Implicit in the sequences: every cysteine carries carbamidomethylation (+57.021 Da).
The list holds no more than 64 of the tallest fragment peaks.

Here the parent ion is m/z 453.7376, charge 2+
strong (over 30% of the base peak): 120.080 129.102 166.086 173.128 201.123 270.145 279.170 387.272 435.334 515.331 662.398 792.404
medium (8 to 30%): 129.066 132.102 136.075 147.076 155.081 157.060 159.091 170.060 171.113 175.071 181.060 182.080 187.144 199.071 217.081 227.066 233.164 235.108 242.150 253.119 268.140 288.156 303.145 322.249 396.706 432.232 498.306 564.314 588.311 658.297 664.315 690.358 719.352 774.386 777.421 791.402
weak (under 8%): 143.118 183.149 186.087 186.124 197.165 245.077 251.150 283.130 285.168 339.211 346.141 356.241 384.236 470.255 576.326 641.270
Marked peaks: immonium F = 120.080 | y1 = 132.102 | a2 = 217.081 | b2-18 = 227.066 | b2 = 245.077 | internal-QRV = 384.236 | y3 = 387.272 | y4-17 = 498.306 | y4 = 515.331 | b5-18 = 658.297 | y5 = 662.398 | y6 = 777.421
Proposed sequence: EDFQRVL, very strong
PTMs: none
Chemical formula: C40H63N11O13
Calculated mass: 905.4607 Da
Precursor mass error: -0.0 ppm
Matched intensity: 30%
Protein: 3-hydroxyacyl-CoA dehydrogenase type-2 (HSD17B10, Q99714)
Organism: Homo sapiens
Precursor neutral mass: 905.461 Da
Residues the ladder does not order: R5-V6

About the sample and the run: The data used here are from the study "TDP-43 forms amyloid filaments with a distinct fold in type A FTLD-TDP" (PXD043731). Taxon: Homo sapiens. Proteolytic enzyme: chymotrypsin. Fragment spectra were generated by HCD and measured on Orbitrap Eclipse.